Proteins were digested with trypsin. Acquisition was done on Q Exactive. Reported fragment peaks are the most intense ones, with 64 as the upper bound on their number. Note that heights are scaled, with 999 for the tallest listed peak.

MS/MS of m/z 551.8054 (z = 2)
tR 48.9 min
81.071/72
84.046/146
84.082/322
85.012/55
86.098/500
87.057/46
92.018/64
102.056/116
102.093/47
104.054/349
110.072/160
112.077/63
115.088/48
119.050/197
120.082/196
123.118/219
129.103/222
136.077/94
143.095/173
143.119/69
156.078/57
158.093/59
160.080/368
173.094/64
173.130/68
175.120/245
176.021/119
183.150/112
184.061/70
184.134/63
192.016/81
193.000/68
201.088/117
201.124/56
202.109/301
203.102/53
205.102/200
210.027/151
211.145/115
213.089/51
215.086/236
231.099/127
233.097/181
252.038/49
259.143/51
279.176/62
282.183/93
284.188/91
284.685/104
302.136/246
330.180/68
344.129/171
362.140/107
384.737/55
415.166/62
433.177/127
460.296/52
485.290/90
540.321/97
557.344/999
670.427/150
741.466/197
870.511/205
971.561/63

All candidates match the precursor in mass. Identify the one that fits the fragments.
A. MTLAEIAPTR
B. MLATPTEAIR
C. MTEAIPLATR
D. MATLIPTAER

Best fit: C

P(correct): 0.99
Annotated peaks: 84.046 (E-H2O immonium); 86.098 (L/I immonium); 102.056 (E immonium); 104.054 (M immonium); 158.093 (y1-NH3); 173.094 (int. AT); 175.120 (y1); 183.150 (int. IP-CO); 201.088 (int. EA); 203.102 (int. TE-CO); 205.102 (a2); 211.145 (int. IP); 213.089 (int. TE-H2O); 215.086 (b2-H2O); 231.099 (int. TE); 233.097 (b2); 259.143 (y2-NH3); 279.176 (y5^2); 282.183 (int. AIP); 302.136 (int. TEA); 330.180 (y3-NH3); 344.129 (b3-H2O); 362.140 (b3); 415.166 (b4-H2O); 433.177 (b4); 460.296 (y4); 540.321 (y5-NH3); 557.344 (y5); 670.427 (y6); 741.466 (y7); 870.511 (y8); 971.561 (y9)